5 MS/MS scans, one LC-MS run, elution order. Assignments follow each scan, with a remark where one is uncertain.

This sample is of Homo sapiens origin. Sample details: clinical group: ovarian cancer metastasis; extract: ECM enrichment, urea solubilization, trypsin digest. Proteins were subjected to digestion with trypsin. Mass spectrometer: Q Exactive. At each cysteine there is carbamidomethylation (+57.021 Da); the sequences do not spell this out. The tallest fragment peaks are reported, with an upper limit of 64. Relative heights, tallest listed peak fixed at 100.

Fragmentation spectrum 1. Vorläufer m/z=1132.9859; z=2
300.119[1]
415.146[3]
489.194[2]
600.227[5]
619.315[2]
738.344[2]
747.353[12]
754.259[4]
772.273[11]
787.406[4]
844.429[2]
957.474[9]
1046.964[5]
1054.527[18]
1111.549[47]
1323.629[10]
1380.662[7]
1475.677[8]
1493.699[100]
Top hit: GDP[Oxidation]GEDGQP[Oxidation]GPDGPP[Oxidation]GPAGTTGQR
Assignment confidence: very low
What each peak is: internal-P[Oxidation]GE 300.12 | internal-DP[Oxidation]GE 415.15 | internal-P[Oxidation]GEDGQ 600.23 | y6 619.32 | y16-H2O²⁺ 738.34 | y16²⁺ 747.35 | b8-H2O 754.26 | b8 772.27 | y8 787.41 | y9 844.43 | y10 957.47 | y22²⁺ 1046.96 | y11 1054.53 | y12 1111.55 | y14 1323.63 | y15 1380.66 | y16-H2O 1475.68 | y16 1493.70

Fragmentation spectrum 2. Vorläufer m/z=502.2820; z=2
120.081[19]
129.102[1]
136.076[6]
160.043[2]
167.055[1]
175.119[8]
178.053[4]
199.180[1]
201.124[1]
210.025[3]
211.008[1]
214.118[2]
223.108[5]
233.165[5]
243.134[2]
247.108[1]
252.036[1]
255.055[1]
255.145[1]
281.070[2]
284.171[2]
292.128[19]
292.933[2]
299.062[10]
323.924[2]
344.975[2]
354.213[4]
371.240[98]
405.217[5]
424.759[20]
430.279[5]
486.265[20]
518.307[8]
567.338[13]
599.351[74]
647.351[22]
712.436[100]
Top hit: SGFLLDPVR
Assignment confidence: high
Chemical formula: C46H74N12O13
Backbone bonds with an ion: 5 of 8
Termini: one end was not made by the enzyme
What each peak is: Imm-F 120.08 | y1 175.12 | b3 292.13 | y3-NH3 354.21 | y3 371.24 | b4 405.22 | y4 486.27 | b5 518.31 | y5 599.35 | y6 712.44

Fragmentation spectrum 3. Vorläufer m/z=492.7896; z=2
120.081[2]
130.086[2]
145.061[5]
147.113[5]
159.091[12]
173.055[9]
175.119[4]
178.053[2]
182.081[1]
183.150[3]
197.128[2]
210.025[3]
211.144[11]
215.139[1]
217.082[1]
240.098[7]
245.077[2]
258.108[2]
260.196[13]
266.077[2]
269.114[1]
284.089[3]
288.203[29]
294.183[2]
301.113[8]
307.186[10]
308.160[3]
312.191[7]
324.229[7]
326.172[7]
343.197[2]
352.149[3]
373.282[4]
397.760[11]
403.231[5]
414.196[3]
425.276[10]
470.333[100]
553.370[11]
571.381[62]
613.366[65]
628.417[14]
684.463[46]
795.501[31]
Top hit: [Carbamyl]-EQLTPLIK
Assignment confidence: fairly high
Chemical formula: C44H77N11O14
Backbone bonds with an ion: 7 of 7
What each peak is: y1-NH3 130.09 | a1 145.06 | y1 147.11 | b1 173.06 | internal-PL-CO 183.15 | internal-LT-H2O 197.13 | internal-PL 211.14 | internal-LT 215.14 | y2 260.20 | b2-NH3 284.09 | internal-LTP-H2O 294.18 | b2 301.11 | internal-LTP 312.19 | internal-PLI 324.23 | internal-QLT 343.20 | y3 373.28 | y7-H2O²⁺ 397.76 | b3 414.20 | internal-LTPL 425.28 | y4 470.33 | y5-H2O 553.37 | y5 571.38 | y6 684.46 | y7-NH3 795.50

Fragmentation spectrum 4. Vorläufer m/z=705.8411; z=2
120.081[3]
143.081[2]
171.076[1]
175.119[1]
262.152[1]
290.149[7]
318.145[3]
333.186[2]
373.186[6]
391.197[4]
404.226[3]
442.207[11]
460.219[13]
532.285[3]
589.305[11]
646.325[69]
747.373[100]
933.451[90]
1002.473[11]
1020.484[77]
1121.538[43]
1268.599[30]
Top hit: [Carbamyl]-VFTSWTGGGAAASR
Assignment confidence: fairly high
Chemical formula: C61H91N19O20
Backbone bonds with an ion: 12 of 13
What each peak is: Imm-F 120.08 | b1 143.08 | y1 175.12 | y2 262.15 | b2 290.15 | y3 333.19 | b3-H2O 373.19 | b3 391.20 | y4 404.23 | b4-H2O 460.22 | y6 532.29 | y7 589.31 | y8 646.33 | y9 747.37 | y10 933.45 | y11-H2O 1002.47 | y11 1020.48 | y12 1121.54 | y13 1268.60

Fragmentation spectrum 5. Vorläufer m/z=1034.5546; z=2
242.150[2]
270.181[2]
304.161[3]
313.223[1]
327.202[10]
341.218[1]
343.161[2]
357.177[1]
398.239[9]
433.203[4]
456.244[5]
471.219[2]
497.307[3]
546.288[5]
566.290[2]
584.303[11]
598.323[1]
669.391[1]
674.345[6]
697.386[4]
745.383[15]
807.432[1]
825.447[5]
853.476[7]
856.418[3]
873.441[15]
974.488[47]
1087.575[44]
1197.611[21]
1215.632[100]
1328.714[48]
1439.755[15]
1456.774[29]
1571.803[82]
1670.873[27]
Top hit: [Carbamyl]-IIGAVDQIQLTQAQLEER
Assignment confidence: medium
What each peak is: internal-QI 242.15 | b2 270.18 | y2 304.16 | b3 327.20 | internal-IGAV 341.22 | internal-VDQ 343.16 | internal-DQI 357.18 | b4 398.24 | y3 433.20 | internal-VDQI 456.24 | b5 497.31 | y4 546.29 | y5 674.35 | y6 745.38 | b8 853.48 | y7-NH3 856.42 | y7 873.44 | y8 974.49 | y9 1087.58 | y10-H2O 1197.61 | y10 1215.63 | y11 1328.71 | y12-NH3 1439.76 | y12 1456.77 | y13 1571.80 | y14 1670.87